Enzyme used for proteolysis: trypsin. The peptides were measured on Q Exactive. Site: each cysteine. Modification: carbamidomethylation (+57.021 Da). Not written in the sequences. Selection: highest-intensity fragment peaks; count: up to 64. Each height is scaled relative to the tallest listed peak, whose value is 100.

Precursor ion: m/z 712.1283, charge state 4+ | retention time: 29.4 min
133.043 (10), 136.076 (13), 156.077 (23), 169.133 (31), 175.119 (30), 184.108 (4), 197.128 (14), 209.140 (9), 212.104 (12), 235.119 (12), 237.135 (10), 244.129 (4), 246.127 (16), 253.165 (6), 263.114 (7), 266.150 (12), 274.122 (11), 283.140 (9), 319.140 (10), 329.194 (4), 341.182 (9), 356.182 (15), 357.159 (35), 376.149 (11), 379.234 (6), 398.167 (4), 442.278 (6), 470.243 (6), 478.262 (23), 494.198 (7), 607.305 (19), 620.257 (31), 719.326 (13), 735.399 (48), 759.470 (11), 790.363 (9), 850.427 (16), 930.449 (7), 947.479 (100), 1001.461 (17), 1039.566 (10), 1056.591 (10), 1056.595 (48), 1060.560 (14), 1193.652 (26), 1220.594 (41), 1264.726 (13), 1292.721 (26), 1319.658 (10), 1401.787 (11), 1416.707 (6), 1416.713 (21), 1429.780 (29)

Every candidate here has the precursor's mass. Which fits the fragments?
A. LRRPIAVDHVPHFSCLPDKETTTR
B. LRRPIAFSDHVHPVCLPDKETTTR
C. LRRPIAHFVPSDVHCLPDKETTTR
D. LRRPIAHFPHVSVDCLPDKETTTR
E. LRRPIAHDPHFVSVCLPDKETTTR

Answer B: LRRPIAFSDHVHPVCLPDKETTTR.

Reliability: near certain
Peak labels: 133.043 = imm(C(cam)), 169.133 = internal-PV-CO, 175.119 = y1, 197.128 = internal-PV, 209.140 = internal-HV-CO, 235.119 = internal-HP, 237.135 = internal-HV, 244.129 = internal-DK, 246.127 = internal-CL-CO, 253.165 = b2-NH3, 274.122 = internal-CL, 341.182 = internal-PDK, 357.159 = internal-PVC, 470.243 = internal-PVCL, 478.262 = y4, 607.305 = y5, 735.399 = y6, 850.427 = y7, 930.449 = y8-NH3, 947.479 = y8, 1039.566 = b9-NH3, 1056.595 = b9, 1060.560 = y9, 1193.652 = b10, 1220.594 = y10, 1264.726 = a11, 1292.721 = b11, 1319.658 = y11, 1401.787 = a12, 1416.713 = y12, 1429.780 = b12